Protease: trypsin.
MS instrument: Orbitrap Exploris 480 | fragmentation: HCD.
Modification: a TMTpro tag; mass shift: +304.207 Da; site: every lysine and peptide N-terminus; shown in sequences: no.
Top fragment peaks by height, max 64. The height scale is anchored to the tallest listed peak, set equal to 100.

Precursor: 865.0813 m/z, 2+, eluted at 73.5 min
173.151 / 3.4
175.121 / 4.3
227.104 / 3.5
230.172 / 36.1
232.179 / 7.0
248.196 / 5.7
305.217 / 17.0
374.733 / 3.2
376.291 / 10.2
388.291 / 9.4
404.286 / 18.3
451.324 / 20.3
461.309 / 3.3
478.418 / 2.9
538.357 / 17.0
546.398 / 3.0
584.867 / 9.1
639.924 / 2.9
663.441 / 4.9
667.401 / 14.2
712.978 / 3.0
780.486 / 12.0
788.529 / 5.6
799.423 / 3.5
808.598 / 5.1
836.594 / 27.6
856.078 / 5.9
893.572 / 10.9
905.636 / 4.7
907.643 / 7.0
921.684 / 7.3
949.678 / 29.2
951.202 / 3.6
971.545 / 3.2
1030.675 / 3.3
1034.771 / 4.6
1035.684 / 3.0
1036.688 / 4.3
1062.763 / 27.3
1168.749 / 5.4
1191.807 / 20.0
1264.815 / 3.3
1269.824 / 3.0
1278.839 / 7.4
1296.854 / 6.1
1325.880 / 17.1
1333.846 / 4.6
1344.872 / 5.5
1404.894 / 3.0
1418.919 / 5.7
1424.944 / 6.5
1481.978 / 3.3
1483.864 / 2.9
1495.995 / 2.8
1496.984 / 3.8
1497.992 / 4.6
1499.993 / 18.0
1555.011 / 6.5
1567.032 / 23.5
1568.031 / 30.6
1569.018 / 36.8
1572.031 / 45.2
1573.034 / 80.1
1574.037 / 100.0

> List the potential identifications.
VKLIESK
Assignment confidence: secure
Other candidates: -

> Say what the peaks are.
305.217 tag ion; 376.291 a1; 404.286 b1; 451.324 y1; 538.357 y2; 639.924 b6++; 663.441 y6++; 667.401 y3; 780.486 y4; 788.529 internal KLIE; 808.598 a2; 836.594 b2; 856.078 precursor-H2O++; 893.572 y5; 921.684 a3; 949.678 b3; 1034.771 a4; 1062.763 b4; 1191.807 b5; 1278.839 b6; 1325.880 y6

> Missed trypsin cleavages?
After K2; 1 in total.

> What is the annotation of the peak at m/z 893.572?
At m/z 893.572 the ion is y5, which denotes the last 5 residues (LIESK), charge 1+.

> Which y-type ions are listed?
y1, y2, y3, y4, y5 and y6.